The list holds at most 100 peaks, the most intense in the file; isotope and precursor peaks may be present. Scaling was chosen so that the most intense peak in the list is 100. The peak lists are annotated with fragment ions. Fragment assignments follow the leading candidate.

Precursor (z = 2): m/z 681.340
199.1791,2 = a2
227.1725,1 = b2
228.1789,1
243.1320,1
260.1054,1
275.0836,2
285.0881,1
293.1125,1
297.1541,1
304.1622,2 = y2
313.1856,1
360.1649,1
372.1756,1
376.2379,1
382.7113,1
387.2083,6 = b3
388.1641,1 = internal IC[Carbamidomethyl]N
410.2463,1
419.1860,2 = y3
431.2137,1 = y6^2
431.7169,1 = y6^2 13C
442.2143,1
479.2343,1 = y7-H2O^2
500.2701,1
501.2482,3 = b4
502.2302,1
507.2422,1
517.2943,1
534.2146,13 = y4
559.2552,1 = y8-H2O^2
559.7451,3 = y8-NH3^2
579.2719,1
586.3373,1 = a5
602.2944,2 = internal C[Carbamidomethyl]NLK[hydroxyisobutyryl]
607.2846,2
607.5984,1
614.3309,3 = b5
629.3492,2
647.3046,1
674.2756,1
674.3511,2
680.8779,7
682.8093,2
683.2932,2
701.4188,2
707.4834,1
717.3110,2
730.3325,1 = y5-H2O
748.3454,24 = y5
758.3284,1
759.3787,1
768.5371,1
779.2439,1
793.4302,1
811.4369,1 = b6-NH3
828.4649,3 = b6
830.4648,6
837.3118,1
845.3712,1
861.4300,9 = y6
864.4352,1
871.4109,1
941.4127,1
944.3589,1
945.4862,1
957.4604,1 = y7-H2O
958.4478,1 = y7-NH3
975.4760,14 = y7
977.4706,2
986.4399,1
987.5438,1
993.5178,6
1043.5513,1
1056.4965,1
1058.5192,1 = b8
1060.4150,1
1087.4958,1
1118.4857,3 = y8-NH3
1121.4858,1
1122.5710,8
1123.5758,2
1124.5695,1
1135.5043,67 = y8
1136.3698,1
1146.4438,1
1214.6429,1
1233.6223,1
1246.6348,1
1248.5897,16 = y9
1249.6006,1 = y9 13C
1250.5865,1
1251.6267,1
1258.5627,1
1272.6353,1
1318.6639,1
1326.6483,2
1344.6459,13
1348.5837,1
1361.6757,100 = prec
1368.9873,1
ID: IIC[Carbamidomethyl]NLK[hydroxyisobutyryl]DDER, 0.90
Chemical formula: C56H96N16O21S
Calculated monoisotopic mass: 1360.6657 Da
Explained intensity: 74%
Bonds covered: 8 of 9
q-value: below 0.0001
Protein match: Thioredoxin reductase 1, cytoplasmic (Txnrd1, Q9JMH6)
Taxon: Mus musculus
Neutral mass: 1360.665 Da

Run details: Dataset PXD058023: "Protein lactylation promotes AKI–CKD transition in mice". Sample source (organism): Mus musculus. The sample: material: kidney. Proteolytic enzyme: trypsin. Measured on timsTOF Pro. Multiply charged fragments may be listed at their singly charged m/z, since the data were charge-deconvoluted.